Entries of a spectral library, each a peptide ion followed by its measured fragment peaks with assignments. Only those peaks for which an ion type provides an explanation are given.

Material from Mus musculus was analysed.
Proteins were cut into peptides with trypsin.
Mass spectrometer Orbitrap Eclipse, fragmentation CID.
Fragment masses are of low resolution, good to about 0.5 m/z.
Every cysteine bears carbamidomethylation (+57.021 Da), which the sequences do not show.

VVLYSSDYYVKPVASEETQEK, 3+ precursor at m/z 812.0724
1. 312.15 ... 36 b3
2. 559.20 ... 117 y10++
3. 623.26 ... 83 y11++
4. 634.44 ... 44 y5
5. 672.80 ... 35 y12++
6. 763.34 ... 45 y6
7. 779.26 ... 32 y20+++
8. 835.88 ... 48 y14++
9. 936.86 ... 73 y16++
10. 980.37 ... 391 y17++
11. 1061.94 ... 473 y18++
12. 1117.46 ... 83 y10
13. 1118.96 ... 999 y19++
14. 1189.54 ... 73 b10
15. 1317.55 ... 33 b11
16. 1318.53 ... 31 b11 isotope
Assignment confidence: high, 99%